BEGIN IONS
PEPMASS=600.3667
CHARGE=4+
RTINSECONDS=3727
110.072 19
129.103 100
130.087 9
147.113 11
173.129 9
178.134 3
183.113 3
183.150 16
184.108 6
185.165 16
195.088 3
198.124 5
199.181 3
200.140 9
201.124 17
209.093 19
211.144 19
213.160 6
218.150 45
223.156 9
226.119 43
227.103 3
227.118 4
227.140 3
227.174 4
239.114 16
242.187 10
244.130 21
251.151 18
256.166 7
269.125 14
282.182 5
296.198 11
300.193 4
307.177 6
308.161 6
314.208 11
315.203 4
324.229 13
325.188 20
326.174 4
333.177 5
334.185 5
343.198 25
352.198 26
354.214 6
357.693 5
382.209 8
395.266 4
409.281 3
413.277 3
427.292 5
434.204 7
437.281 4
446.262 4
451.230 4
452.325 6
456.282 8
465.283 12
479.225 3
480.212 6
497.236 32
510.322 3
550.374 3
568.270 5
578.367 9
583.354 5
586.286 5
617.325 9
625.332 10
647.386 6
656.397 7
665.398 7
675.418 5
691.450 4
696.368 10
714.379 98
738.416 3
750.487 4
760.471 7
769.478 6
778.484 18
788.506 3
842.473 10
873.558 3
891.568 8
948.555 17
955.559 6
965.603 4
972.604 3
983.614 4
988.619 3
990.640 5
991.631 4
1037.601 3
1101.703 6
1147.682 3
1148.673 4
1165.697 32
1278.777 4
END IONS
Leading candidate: DKVISLLLTHLPLLKPGNLDAK
Match confidence: confident, 99%
Chemical formula: C111H192N28O30
Calculated monoisotopic mass: 2397.4359 Da
Matched intensity: 77%
From protein: Protein Smaug homolog 1 (SAMD4A, Q9UPU9)
Position in protein: 77-98
Organism: Homo sapiens
Precursor neutral mass: 2397.438 Da
Order taken from the database: D1-K2, S5-L6, L8-T9, P12-L13, G17-N18
What each peak is: 110.072 imm(H), 129.103 y1-H2O, 130.087 y1-NH3, 147.113 y1, 183.150 LP-CO internal, 185.165 VI-CO internal, 199.181 LL-CO internal, 200.140 y2-H2O, 201.124 y2-NH3, 211.144 LP internal, 213.160 VI internal, 218.150 y2, 223.156 HL-CO internal, 226.119 b2-H2O, 227.103 b2-NH3, 227.174 LL internal, 239.114 TH internal, 242.187 LK internal, 244.130 b2, 251.151 HL internal, 269.125 PGN internal, 282.182 VIS-H2O internal, 296.198 ISL-H2O internal, 300.193 VIS internal, 314.208 ISL internal, 315.203 a3, 324.229 LPL internal, 325.188 b3-H2O, 326.174 b3-NH3, 333.177 y3, 334.185 LTH-H2O internal, 343.198 b3, 352.198 LTH internal, 357.693 y7++, 382.209 PGNL internal, 413.277 VISL internal, 427.292 ISLL internal, 446.262 y4, 452.325 PLLK internal, 456.282 b4, 465.283 LLTH internal, 497.236 PGNLD internal, 568.270 PGNLDA internal, 583.354 y11++, 617.325 y6, 656.397 b6, 696.368 y7-H2O, 714.379 y7, 769.478 b7, 842.473 y8, 891.568 b16++, 955.559 y9, 965.603 b9-H2O, 983.614 b9, 1147.682 y11-H2O, 1148.673 y11-NH3, 1165.697 y11, 1278.777 y12

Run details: Sample species: Homo sapiens. Protein digestion was performed with trypsin. Fragmentation | HCD.